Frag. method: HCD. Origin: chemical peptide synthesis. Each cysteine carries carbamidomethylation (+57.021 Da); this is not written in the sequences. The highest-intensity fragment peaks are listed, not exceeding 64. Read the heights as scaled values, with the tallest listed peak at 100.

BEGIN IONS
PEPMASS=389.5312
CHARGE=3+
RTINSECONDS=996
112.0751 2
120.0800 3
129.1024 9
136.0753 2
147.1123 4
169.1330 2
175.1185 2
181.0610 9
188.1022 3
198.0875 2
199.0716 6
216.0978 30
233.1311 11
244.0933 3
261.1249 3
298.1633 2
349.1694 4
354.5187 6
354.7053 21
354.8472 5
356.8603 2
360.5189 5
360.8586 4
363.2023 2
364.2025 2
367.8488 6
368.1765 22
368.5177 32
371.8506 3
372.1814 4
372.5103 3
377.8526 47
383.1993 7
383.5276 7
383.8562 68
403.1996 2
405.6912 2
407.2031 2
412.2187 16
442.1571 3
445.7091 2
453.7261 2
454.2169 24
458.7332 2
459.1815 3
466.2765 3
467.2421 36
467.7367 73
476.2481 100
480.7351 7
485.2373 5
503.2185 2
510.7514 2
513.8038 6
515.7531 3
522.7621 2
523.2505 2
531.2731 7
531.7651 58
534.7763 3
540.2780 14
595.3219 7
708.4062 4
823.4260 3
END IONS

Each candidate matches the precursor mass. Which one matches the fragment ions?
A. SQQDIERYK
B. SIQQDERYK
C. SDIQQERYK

Best fit: A
Matched fragment ions of the b and y series: 12 for A, 5 for B and 5 for C.

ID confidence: confident, 99%
Ions assigned:
mz,ion
476.2481,y7++
467.7367,y7-NH3++
383.8562,parent-NH3+++
531.7651,y8-NH3++
467.2421,y7-H2O++
216.0978,b2
354.7053,y5++
412.2187,y6++
540.2780,y8++
129.1024,y1-H2O
595.3219,y4
531.2731,y8-H2O++
383.5276,parent-H2O+++
199.0716,b2-NH3
360.5189,y8+++
485.2373,int. QQDI
708.4062,y5
147.1123,y1
466.2765,y3
244.0933,int. QD
442.1571,b4-NH3
459.1815,b4
823.4260,y6
188.1022,a2
298.1633,y4++
136.0753,immonium Y
198.0875,b2-H2O